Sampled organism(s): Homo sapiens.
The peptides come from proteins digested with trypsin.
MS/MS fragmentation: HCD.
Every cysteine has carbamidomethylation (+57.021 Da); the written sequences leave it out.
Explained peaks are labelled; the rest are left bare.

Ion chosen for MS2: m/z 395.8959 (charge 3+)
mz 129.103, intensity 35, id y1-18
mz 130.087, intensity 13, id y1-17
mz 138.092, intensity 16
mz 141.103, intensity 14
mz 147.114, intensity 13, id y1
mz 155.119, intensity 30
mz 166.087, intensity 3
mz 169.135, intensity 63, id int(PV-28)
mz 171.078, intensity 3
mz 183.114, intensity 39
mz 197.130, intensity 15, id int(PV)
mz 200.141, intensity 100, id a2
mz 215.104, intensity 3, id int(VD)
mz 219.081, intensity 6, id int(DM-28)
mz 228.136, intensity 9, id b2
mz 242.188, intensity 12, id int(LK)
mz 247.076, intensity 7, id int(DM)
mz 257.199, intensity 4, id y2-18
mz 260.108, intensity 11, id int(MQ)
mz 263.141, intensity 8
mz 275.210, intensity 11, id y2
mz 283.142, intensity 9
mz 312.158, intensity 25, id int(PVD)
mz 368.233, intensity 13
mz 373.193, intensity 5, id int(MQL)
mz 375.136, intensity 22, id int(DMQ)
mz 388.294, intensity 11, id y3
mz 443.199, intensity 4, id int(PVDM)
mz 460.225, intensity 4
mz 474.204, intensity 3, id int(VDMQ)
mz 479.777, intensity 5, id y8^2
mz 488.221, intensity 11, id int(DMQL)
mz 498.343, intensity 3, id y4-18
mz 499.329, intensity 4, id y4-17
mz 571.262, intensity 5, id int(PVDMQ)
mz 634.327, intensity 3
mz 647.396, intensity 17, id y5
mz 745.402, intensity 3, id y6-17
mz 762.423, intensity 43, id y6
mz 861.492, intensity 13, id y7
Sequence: NLPVDMQLKK (0.99)
Elemental formula: C52H92N14O15S
Theoretical neutral mass: 1184.6587 Da
Intensity explained: 77%
Bonds covered: 7 of 9
Protein: Protein Spindly (SPDL1, Q96EA4)
Position in protein: 519-528